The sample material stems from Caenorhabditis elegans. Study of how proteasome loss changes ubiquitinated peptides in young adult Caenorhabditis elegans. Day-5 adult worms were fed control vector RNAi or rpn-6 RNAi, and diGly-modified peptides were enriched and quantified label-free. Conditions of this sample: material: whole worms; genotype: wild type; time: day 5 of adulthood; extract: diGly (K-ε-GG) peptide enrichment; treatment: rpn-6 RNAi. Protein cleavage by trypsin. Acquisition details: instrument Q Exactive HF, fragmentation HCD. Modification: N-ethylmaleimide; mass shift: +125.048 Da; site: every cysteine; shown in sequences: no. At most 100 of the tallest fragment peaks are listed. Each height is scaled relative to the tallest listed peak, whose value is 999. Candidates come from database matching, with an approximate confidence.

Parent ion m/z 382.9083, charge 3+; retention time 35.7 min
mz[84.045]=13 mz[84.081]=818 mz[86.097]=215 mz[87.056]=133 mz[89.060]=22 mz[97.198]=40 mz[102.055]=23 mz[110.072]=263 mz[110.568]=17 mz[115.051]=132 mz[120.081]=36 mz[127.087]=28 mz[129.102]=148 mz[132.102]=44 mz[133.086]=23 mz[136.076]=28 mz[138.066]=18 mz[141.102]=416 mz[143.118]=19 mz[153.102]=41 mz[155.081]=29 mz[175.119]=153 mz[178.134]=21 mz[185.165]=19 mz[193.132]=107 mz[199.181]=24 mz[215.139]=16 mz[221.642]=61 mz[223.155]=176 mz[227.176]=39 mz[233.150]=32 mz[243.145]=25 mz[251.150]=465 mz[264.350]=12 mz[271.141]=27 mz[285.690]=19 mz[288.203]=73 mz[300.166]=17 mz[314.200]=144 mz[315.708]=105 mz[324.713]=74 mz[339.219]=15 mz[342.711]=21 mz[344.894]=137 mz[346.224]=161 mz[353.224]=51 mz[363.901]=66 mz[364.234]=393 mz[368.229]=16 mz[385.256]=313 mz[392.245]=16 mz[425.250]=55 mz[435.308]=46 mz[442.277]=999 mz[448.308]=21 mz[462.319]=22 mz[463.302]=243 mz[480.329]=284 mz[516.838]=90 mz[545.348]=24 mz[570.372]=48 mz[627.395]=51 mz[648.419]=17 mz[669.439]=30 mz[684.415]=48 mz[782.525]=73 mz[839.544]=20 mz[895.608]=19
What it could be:
  HLIVK[+114.0429]GPIR	99%
PTMs: a diglycine remnant of ubiquitin on K5
Elemental formula: C52H91N17O12
Calculated monoisotopic mass: 1145.7033 Da
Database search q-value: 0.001
Source protein: Small ribosomal subunit protein uS10 (rps-20, Q8WQA8)
Stretches of unproven order: H1-L2
Peak assignments: immonium L/I (86.097); immonium H (110.072); int. GP-CO (127.087); int. GP (155.081); y1 (175.119); y3²⁺ (193.132); int. LI-CO (199.181); y4²⁺ (221.642); a2 (223.155); int. LI (227.176); b2 (251.150); y2 (288.203); int. K[+114.0429]G (300.166); y5²⁺ (342.711); b3-H2O (346.224); b5²⁺ (353.224); b3 (364.234); y3-NH3 (368.229); y3 (385.256); y6²⁺ (392.245); y4-NH3 (425.250); a4 (435.308); y4 (442.277); b4 (463.302); y5 (684.415)